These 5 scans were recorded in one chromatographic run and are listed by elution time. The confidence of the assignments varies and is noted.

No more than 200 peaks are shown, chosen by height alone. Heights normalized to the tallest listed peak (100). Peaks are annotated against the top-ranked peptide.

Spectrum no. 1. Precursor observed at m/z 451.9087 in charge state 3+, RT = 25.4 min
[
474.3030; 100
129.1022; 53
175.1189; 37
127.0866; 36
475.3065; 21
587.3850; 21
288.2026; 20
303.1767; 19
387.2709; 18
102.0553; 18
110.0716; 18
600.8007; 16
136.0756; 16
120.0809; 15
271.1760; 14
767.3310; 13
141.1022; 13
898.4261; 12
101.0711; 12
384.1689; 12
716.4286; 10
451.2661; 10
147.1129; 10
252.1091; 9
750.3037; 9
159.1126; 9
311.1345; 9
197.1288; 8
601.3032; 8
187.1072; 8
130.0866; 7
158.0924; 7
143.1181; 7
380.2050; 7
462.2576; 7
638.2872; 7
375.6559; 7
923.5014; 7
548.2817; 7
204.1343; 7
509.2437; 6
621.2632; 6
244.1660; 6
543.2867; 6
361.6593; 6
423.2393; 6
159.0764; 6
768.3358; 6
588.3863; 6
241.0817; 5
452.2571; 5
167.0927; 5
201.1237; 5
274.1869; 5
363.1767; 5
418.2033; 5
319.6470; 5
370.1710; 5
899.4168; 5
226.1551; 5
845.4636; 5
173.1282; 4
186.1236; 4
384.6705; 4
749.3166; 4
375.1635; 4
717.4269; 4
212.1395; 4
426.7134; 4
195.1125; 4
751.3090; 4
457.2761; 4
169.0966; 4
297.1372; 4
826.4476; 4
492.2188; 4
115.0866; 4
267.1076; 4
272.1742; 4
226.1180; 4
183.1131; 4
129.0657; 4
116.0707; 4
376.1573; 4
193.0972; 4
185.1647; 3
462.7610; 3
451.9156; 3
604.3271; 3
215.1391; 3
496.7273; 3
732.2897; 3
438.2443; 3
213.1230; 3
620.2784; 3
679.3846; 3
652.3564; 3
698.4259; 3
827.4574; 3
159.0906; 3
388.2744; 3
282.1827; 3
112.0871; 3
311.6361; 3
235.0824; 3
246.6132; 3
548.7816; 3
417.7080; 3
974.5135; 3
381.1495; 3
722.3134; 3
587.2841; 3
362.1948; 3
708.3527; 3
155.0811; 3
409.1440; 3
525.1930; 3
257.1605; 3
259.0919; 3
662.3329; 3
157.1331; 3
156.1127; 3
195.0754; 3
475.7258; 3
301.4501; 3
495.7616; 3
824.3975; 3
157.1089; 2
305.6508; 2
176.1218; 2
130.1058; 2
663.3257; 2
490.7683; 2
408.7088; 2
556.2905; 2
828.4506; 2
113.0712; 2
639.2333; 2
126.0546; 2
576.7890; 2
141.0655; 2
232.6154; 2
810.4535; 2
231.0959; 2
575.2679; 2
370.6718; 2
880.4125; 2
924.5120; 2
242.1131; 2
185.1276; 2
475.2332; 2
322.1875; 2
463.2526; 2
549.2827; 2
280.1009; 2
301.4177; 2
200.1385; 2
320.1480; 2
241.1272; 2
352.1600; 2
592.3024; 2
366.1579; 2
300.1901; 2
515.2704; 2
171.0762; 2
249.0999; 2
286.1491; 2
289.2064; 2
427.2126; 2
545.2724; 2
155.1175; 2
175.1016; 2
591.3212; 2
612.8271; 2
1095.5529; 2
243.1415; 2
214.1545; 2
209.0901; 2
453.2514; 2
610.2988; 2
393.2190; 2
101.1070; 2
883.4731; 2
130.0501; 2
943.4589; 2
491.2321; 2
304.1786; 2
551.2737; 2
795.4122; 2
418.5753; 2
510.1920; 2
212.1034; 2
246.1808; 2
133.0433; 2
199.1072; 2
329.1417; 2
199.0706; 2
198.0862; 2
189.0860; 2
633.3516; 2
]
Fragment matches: 175.1189 is y1; 288.2026 is y2; 387.2709 is y3; 474.3030 is y4; 587.3850 is y5; 716.4286 is y6; 845.4636 is y7; 423.2393 is y7^2; 974.5135 is y8; 556.2905 is y9^2; 243.1415 is b2; 380.2050 is b3; 509.2437 is b4; 638.2872 is b5; 319.6470 is b5^2; 767.3310 is b6; 384.1689 is b6^2; 880.4125 is b7; 157.1089 is y1-H2O; 158.0924 is y1-NH3; 271.1760 is y2-NH3; 457.2761 is y4-NH3; 828.4506 is y7-NH3; 226.1180 is b2-NH3; 113.0712 is b2-H2O^2; 362.1948 is b3-H2O; 363.1767 is b3-NH3; 491.2321 is b4-H2O; 492.2188 is b4-NH3; 246.6132 is b4-NH3^2; 620.2784 is b5-H2O; 621.2632 is b5-NH3; 311.1345 is b5-NH3^2; 749.3166 is b6-H2O; 750.3037 is b6-NH3; 375.1635 is b6-H2O^2; 375.6559 is b6-NH3^2; 101.1070 is a1; 159.1126 is internal SV-CO; 169.0966 is internal SV-H2O; 173.1282 is internal IS-CO; 183.1131 is internal IS-H2O; 187.1072 is internal SV; 201.1237 is internal IS; 231.0959 is internal EE-CO; 241.0817 is internal EE-H2O; 249.0999 is internal HE-H2O; 252.1091 is internal NH; 259.0919 is internal EE; 267.1076 is internal HE; 282.1827 is internal ISV-H2O; 300.1901 is internal ISV; 381.1495 is internal NHE; 510.1920 is internal NHEE; 525.1930 is internal HEEE; 102.0553 is immonium E; 110.0716 is immonium H; 112.0871 is immonium R-NH3; 176.1218 is y1 iso1; 289.2064 is y2 iso1; 311.6361 is b5-NH3^2 iso1; 320.1480 is b5^2 iso1; 376.1573 is b6-NH3^2 iso1; 384.6705 is b6^2 iso1; 388.2744 is y3 iso1; 475.3065 is y4 iso1; 588.3863 is y5 iso1; 717.4269 is y6 iso1; 751.3090 is b6-NH3 iso1; 768.3358 is b6 iso1
Candidates: {"KNHEEEISVLR": "almost certain"}
Modified residues: none
Precursor error: -0.4 ppm
Share of listed intensity explained: 49%
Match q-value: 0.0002
Source protein: Keratin, type I cytoskeletal 19 (A0A3Q2L5E0)
Taxon: Equus caballus

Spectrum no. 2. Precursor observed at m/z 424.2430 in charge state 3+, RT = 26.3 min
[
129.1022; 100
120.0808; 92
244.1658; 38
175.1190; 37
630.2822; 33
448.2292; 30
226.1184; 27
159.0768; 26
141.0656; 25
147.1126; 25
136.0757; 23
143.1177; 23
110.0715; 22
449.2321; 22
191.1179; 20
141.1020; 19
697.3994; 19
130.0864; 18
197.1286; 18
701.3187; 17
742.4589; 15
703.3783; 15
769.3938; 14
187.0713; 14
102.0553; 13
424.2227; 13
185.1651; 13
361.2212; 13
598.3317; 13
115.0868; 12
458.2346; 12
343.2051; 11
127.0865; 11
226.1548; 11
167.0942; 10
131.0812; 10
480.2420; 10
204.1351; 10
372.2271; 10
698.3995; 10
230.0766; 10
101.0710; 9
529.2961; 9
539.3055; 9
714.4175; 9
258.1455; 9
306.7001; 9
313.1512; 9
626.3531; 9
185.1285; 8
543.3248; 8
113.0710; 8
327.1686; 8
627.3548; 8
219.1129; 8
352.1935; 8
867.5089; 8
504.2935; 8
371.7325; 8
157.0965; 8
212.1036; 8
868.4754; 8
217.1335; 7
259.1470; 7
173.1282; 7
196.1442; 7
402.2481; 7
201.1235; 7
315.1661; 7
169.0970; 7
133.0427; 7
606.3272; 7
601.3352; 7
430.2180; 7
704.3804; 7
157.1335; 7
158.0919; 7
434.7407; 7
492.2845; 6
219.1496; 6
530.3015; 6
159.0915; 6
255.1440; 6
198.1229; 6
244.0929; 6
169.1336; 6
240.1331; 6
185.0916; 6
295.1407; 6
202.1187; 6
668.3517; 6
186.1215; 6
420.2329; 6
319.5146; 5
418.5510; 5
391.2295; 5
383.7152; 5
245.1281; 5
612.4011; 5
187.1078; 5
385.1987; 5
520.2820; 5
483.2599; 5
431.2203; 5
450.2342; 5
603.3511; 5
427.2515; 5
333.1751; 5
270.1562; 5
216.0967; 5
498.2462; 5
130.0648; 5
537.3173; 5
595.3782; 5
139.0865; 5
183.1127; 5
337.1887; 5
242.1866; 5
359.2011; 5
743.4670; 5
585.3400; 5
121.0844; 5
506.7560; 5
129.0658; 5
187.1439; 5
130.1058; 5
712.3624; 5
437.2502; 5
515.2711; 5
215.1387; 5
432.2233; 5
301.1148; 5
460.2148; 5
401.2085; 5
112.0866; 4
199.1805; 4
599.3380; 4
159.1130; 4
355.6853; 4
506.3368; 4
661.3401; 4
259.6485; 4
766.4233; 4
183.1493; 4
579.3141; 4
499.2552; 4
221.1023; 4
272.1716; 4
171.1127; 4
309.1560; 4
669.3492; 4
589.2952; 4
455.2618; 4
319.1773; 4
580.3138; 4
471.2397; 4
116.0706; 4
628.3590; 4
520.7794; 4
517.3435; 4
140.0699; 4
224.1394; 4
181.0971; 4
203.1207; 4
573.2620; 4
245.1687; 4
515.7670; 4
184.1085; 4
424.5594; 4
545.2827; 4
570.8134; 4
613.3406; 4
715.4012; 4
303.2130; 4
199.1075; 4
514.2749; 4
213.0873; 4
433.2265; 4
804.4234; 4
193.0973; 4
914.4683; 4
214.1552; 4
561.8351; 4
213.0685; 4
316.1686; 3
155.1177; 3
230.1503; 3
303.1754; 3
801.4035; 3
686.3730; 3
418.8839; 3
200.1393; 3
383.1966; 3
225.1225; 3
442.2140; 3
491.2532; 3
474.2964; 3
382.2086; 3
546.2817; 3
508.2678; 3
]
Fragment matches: 147.1126 is y1; 244.1658 is y2; 391.2295 is y3; 492.2845 is y4; 606.3272 is y5; 703.3783 is y6; 352.1935 is y6^2; 804.4234 is y7; 515.2711 is y9^2; 579.3141 is y10^2; 242.1866 is b2; 514.2749 is b9^2; 129.1022 is y1-H2O; 130.0864 is y1-NH3; 226.1548 is y2-H2O; 589.2952 is y5-NH3; 914.4683 is y8-H2O; 458.2346 is y8-NH3^2; 506.7560 is y9-NH3^2; 570.8134 is y10-NH3^2; 101.0710 is immonium Q; 120.0808 is immonium F; 121.0844 is immonium F iso1; 130.1058 is y1-H2O iso1; 245.1687 is y2 iso1; 704.3804 is y6 iso1
Candidates: {"IKPQTPNTFPK": "almost certain"}
Modified residues: none
Precursor error: -0.7 ppm
Share of listed intensity explained: 23%
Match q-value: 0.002

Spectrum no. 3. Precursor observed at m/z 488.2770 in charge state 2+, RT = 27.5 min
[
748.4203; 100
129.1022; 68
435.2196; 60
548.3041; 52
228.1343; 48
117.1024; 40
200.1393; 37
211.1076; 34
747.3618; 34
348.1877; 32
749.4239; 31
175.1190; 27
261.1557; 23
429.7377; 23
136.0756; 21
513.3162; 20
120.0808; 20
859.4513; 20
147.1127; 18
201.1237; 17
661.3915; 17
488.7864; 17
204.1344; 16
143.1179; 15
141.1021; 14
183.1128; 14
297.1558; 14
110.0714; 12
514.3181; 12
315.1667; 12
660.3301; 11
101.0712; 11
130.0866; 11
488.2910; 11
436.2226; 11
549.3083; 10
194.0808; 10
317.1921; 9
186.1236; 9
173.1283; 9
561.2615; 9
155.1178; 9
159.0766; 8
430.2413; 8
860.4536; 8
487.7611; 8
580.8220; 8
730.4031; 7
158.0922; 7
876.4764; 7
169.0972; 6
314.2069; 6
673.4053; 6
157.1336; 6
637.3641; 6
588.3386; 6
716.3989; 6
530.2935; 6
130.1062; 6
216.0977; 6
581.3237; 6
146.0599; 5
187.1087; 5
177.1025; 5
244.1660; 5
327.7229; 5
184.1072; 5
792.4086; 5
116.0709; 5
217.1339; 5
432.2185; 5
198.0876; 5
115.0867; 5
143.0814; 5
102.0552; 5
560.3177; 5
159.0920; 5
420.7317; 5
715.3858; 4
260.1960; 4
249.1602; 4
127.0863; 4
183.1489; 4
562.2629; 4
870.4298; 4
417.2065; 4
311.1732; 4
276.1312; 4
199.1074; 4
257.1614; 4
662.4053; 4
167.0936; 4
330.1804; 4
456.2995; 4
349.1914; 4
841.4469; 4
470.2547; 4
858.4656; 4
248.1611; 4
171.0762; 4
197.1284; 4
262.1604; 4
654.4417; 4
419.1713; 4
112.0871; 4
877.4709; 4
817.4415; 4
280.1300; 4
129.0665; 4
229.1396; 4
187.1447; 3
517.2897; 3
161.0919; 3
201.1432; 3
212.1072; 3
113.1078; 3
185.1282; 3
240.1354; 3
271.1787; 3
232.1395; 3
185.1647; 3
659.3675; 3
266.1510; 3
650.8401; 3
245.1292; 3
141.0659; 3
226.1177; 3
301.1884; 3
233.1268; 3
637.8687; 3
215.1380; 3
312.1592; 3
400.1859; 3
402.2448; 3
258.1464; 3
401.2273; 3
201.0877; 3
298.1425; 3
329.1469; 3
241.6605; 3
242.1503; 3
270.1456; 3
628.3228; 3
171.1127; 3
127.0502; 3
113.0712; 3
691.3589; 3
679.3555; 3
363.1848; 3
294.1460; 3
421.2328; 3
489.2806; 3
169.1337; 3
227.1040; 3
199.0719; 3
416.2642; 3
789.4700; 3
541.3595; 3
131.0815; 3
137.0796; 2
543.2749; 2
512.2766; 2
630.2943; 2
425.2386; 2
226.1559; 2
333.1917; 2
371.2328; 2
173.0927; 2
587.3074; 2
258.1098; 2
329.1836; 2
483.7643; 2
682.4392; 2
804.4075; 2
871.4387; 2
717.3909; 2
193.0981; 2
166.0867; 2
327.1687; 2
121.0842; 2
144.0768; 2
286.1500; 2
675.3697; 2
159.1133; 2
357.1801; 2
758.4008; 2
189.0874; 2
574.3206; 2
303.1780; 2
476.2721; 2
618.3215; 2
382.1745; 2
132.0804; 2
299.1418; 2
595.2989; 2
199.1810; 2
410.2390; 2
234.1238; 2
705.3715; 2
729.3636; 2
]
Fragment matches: 147.1127 is y1; 204.1344 is y2; 261.1557 is y3; 348.1877 is y4; 435.2196 is y5; 548.3041 is y6; 661.3915 is y7; 748.4203 is y8; 876.4764 is y9; 228.1343 is b2; 315.1667 is b3; 129.1022 is y1-H2O; 130.0866 is y1-NH3; 186.1236 is y2-H2O; 187.1087 is y2-NH3; 330.1804 is y4-H2O; 417.2065 is y5-H2O; 530.2935 is y6-H2O; 730.4031 is y8-H2O; 858.4656 is y9-H2O; 859.4513 is y9-NH3; 429.7377 is y9-H2O^2; 211.1076 is b2-NH3; 297.1558 is b3-H2O; 298.1425 is b3-NH3; 410.2390 is b4-H2O; 200.1393 is a2; 173.1283 is internal SI-CO; 183.1128 is internal SI-H2O; 198.0876 is internal QS-H2O; 201.1237 is internal SI; 216.0977 is internal QS; 311.1732 is internal QSI-H2O; 314.2069 is internal SIL; 329.1836 is internal QSI; 101.0712 is immonium Q; 130.1062 is y1-H2O iso1; 201.1432 is a2 iso1; 229.1396 is b2 iso1; 262.1604 is y3 iso1; 349.1914 is y4 iso1; 430.2413 is y9-H2O^2 iso1; 436.2226 is y5 iso1; 549.3083 is y6 iso1; 749.4239 is y8 iso1; 860.4536 is y9-NH3 iso1
Candidates: {"VQSILSSGGK": "almost certain"}
Modified residues: none
Precursor error: -0.2 ppm
Share of listed intensity explained: 51%
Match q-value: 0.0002
Source protein: GM2 activator protein (GM2A, Q3S4D6)
Taxon: Equus caballus

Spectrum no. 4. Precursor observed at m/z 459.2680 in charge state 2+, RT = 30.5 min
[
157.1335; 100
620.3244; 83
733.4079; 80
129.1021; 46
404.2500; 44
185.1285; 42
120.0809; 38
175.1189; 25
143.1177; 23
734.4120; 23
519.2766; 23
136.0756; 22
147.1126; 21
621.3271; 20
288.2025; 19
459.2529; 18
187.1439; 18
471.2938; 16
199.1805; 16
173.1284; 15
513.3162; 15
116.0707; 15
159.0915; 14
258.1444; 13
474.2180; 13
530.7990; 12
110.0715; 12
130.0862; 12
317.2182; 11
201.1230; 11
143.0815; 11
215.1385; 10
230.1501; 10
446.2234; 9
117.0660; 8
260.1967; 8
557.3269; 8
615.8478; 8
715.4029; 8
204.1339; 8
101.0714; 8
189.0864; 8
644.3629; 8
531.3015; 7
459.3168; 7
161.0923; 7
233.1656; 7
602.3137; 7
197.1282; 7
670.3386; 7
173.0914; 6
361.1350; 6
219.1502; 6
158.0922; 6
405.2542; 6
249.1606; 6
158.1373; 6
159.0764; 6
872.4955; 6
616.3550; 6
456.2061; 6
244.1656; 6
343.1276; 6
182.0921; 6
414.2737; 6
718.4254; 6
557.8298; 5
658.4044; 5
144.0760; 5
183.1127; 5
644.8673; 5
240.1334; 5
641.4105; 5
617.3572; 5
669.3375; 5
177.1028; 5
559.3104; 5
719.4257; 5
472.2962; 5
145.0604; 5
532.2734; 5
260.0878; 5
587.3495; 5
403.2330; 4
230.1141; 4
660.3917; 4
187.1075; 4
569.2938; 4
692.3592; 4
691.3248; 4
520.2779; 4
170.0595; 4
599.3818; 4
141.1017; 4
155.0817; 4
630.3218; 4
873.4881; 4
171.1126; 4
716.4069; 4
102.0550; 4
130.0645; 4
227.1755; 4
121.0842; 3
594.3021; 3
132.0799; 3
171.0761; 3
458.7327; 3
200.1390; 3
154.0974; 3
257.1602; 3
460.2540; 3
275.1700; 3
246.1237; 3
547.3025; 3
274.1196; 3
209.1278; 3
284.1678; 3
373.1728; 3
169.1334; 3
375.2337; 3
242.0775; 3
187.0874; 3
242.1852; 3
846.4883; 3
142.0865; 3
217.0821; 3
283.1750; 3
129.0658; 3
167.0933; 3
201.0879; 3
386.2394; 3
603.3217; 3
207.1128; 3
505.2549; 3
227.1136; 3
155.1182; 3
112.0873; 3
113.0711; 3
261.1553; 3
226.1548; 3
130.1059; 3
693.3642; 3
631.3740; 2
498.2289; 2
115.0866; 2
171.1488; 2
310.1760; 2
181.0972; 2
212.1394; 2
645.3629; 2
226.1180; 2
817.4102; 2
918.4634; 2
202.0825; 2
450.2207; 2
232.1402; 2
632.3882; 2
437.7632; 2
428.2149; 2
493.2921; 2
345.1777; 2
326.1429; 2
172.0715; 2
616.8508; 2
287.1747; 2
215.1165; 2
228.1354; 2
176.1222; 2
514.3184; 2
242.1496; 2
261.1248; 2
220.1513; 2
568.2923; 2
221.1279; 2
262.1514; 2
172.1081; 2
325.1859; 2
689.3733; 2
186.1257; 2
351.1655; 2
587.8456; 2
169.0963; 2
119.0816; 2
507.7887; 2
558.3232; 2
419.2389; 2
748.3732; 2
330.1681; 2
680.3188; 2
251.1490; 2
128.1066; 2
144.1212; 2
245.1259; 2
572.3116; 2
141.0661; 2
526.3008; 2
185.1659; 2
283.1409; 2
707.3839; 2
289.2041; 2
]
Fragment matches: 147.1126 is y1; 260.1967 is y2; 317.2182 is y3; 404.2500 is y4; 519.2766 is y5; 620.3244 is y6; 733.4079 is y7; 846.4883 is y8; 185.1285 is b2; 129.1021 is y1-H2O; 130.0862 is y1-NH3; 242.1852 is y2-H2O; 386.2394 is y4-H2O; 602.3137 is y6-H2O; 715.4029 is y7-H2O; 157.1335 is a2; 240.1334 is internal SGL-H2O; 242.0775 is internal DSG-H2O; 258.1444 is internal SGL; 260.0878 is internal DSG; 330.1681 is internal ITD; 361.1350 is internal TDSG; 373.1728 is internal DSGL; 130.1059 is y1-H2O iso1; 158.1373 is a2 iso1; 405.2542 is y4 iso1; 520.2779 is y5 iso1; 603.3217 is y6-H2O iso1; 621.3271 is y6 iso1; 716.4069 is y7-H2O iso1; 734.4120 is y7 iso1
Candidates: {"ALITDSGLK": "almost certain"}
Modified residues: none
Precursor error: -1.6 ppm
Share of listed intensity explained: 40%
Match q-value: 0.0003

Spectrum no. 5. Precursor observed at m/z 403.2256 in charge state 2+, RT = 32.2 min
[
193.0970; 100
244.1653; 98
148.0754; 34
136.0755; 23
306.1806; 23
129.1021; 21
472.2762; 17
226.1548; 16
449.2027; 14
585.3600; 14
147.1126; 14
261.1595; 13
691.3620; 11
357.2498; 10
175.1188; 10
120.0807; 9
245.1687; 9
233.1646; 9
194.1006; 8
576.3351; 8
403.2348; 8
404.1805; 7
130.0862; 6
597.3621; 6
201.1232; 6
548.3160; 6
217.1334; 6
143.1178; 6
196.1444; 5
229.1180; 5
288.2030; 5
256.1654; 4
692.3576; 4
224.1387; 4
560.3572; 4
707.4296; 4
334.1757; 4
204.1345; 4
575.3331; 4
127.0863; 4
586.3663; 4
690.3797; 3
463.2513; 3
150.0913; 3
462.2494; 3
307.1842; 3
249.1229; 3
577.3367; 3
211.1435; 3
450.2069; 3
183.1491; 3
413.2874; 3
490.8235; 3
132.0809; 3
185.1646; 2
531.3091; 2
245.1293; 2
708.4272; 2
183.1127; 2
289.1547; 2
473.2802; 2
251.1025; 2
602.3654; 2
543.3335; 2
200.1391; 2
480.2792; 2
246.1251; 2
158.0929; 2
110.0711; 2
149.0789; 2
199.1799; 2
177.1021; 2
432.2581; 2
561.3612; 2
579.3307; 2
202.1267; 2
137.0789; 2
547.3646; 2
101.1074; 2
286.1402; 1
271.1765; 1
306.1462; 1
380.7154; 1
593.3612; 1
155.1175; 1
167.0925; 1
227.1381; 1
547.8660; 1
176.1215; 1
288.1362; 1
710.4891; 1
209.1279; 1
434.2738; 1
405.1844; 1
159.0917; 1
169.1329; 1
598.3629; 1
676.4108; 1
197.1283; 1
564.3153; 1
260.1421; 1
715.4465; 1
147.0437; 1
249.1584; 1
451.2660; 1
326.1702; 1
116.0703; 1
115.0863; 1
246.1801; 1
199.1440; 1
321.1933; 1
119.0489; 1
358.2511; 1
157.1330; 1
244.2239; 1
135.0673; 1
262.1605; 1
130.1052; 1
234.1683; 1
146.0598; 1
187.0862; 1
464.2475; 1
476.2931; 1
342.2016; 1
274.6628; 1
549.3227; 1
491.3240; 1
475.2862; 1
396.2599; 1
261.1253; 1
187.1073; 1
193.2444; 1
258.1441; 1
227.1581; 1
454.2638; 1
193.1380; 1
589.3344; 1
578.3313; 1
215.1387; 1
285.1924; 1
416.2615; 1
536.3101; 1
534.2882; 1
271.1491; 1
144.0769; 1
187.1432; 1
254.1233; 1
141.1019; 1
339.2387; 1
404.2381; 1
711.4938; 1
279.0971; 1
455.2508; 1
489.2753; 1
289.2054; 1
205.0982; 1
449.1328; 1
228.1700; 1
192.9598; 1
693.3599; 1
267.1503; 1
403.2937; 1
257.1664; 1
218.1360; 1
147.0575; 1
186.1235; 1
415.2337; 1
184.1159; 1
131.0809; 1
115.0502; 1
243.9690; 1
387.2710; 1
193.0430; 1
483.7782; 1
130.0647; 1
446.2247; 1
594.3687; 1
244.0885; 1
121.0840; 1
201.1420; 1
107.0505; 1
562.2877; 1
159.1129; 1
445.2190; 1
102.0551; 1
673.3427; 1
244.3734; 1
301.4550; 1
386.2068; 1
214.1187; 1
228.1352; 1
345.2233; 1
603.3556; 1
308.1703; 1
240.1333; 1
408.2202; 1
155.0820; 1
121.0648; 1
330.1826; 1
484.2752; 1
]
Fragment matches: 147.1126 is y1; 244.1653 is y2; 357.2498 is y3; 472.2762 is y4; 334.1757 is b3; 449.2027 is b4; 562.2877 is b5; 129.1021 is y1-H2O; 130.0862 is y1-NH3; 226.1548 is y2-H2O; 227.1381 is y2-NH3; 339.2387 is y3-H2O; 454.2638 is y4-H2O; 455.2508 is y4-NH3; 249.1584 is a2; 306.1806 is a3; 534.2882 is a5; 286.1402 is internal GDI; 326.1702 is internal DIP; 101.1074 is immonium K; 136.0755 is immonium Y; 130.1052 is y1-H2O iso1; 137.0789 is immonium Y iso1; 227.1581 is y2-H2O iso1; 307.1842 is a3 iso1; 358.2511 is y3 iso1; 450.2069 is b4 iso1; 473.2802 is y4 iso1
Candidates: {"LYGDIPK": "about even", "LYGDLPK": "about even"}
The sequence fits with Ile and with Leu.

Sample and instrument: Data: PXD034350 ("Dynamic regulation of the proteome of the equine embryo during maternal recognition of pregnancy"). Sample from Equus caballus. Recorded for this sample: material: embryo (conceptus). Protease used: trypsin. Instrument = Q Exactive HF; fragmentation = HCD.